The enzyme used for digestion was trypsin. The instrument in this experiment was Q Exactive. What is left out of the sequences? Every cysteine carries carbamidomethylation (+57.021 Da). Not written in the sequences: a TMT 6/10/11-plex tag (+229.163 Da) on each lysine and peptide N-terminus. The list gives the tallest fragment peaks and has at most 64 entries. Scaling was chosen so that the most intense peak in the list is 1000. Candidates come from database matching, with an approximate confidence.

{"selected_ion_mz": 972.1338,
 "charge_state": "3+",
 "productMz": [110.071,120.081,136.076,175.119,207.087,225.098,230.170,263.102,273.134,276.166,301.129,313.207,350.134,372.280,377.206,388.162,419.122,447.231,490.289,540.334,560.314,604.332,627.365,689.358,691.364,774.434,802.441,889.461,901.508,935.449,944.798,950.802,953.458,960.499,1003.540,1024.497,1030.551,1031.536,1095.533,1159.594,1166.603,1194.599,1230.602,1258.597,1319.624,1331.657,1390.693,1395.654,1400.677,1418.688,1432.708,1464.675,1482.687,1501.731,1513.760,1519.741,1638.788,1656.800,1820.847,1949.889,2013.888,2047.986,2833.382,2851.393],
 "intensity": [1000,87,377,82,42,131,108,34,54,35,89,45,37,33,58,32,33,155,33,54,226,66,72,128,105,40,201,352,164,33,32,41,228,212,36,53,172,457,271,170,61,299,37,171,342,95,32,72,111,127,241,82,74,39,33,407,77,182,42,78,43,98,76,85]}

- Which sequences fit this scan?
  M[Oxidation]LNSFDAAYHSLCEEVLEIGNTR - 0.99

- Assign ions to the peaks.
  y1 (175.119), y2 (276.166), y4 (447.231), y5 (560.314), y6 (689.358), y7 (802.441), y8 (901.508), y9 (1030.551), y10 (1159.594), y11 (1319.624), y12 (1432.708), y13 (1519.741), y14 (1656.800), b1 (377.206), b2 (490.289), b3 (604.332), b4 (691.364), b6 (953.458), b7 (1024.497), b8 (1095.533), b9 (1258.597), b10 (1395.654), b11 (1482.687), b15 (2013.888), y13-H2O (1501.731), y14-H2O (1638.788), b3-CH4SO (540.334), b4-CH4SO (627.365), b5-CH4SO (774.434), b6-CH4SO (889.461), b6-H2O (935.449), b7-CH4SO (960.499), b8-CH4SO (1031.536), b9-CH4SO (1194.599), b10-CH4SO (1331.657), b11-CH4SO (1418.688), b11-H2O (1464.675), b14-CH4SO (1820.847), b15-CH4SO (1949.889), a9 (1230.602), parent-CH4SO^3 (950.802), int HS-H2O (207.087), int HS (225.098), int FD (263.102), int YH-CO (273.134), int YH (301.129), int SFD (350.134), int YHS (388.162), int CEE (419.122), Imm-H (110.071), Imm-F (120.081), Imm-Y (136.076), tag ion (230.170)

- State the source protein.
  Thymidylate synthase (thyA, P67046), residues 1 to 23.

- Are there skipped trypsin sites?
  It has none.

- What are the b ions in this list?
  b1, b2, b3, b4, b6, b7, b8, b9, b10, b11 and b15.

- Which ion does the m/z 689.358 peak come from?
  At m/z 689.358 the ion is y6, which denotes the last 6 residues (EIGNTR), charge 1+.